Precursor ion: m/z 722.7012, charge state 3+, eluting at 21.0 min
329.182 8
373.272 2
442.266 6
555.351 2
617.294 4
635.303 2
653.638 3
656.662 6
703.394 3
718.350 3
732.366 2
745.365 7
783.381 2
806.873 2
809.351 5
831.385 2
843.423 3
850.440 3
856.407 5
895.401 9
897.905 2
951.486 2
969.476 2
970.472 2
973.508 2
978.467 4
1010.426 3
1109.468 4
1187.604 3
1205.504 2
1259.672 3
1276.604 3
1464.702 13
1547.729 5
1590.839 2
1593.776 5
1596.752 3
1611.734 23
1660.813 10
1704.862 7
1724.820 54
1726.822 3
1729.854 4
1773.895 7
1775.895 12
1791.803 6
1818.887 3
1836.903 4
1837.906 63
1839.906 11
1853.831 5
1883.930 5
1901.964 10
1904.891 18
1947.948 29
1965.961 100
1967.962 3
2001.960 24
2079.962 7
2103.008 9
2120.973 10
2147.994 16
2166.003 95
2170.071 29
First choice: SLQLLM(ox)DRVDEM(ox)SQDIIK
Probability correct: 0.99
PTMs: oxidation on M6 and oxidation on M12; Chemical formula: C90H156N24O33S2; Share of listed intensity explained: 52%; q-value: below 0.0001; Protein's organism: Mus musculus; Precursor neutral mass: 2165.082 Da; Stretches of unproven order: S1-L2, D7-R8, V9-D10, S13-K18
Matched peaks: b3 at 329.182 | b4 at 442.266 | b5 at 555.351 | y6 at 703.394 | b14-NH3 2+ at 831.385 | y7 at 850.440 | b8 at 973.508 | b10 at 1187.604 | y12 at 1464.702 | y13-CH4SO at 1547.729 | y13 at 1611.734 | y14-CH4SO at 1660.813 | y14 at 1724.820 | y15-CH4SO at 1773.895 | y15 at 1837.906 | y16-CH4SO at 1901.964 | y16-H2O at 1947.948 | y16 at 1965.961 | b17-H2O at 2001.960

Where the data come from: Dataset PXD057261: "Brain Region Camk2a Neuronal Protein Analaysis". Biological source: Mus musculus. The sample: extract: BONCAT-labelled protein enrichment (DBCO beads). Cleavage enzyme: trypsin. Spectra were acquired on timsTOF Pro.